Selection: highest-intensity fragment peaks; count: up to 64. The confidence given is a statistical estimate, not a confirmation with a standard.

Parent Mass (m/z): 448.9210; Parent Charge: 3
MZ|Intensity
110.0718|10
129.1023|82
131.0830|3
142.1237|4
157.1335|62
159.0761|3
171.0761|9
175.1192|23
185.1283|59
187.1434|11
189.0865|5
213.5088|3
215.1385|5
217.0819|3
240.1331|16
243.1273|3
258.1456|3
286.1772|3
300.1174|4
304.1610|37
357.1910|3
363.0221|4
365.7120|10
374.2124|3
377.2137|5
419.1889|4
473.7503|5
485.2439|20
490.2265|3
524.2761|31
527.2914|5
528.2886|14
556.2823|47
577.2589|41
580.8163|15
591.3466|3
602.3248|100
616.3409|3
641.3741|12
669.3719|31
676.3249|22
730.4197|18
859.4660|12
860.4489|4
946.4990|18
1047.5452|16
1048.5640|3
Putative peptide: IAITSEKPQTTR
P(correct): 0.99
Also possible: -
Modifications: none
Elemental formula: C57H101N17O20
Mass error: +0.2 ppm
Share of listed intensity explained: 54%
Backbone bonds with an ion: 9 of 11
Protein match: GTPase Era (era, A0AAD4A0A9)
Location: 38-49
Marked peaks: 175.1192 -> y1+, 377.2137 -> y3+, 602.3248 -> y5+, 730.4197 -> y6+, 365.7120 -> y6++, 859.4660 -> y7+, 946.4990 -> y8+, 473.7503 -> y8++, 1047.5452 -> y9+, 524.2761 -> y9++, 580.8163 -> y10++, 616.3409 -> y11++, 185.1283 -> b2+, 157.1335 -> a2+, 171.0761 -> internal TS-H2O, 187.1434 -> internal IT-CO, 189.0865 -> internal TS, 215.1385 -> internal IT, 217.0819 -> internal SE, 240.1331 -> internal EK-H2O, 258.1456 -> internal EK, 286.1772 -> internal AIT
Probable second peptide in the scan: RAEQALVSADER (3+), giving 304.1610 -> y2+, 419.1889 -> y3+, 485.2439 -> b4+, 490.2265 -> y4+, 556.2823 -> b5+, 577.2589 -> y5+, 669.3719 -> b6+, 676.3249 -> y6+, 860.4489 -> y8+

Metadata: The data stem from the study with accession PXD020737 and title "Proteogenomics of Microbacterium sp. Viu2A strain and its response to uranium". In terms of species, the sample is from Microbacterium sp. Sample details: strain: Viu2A. The proteins were cleaved with trypsin. What were the spectra measured on? Q Exactive HF.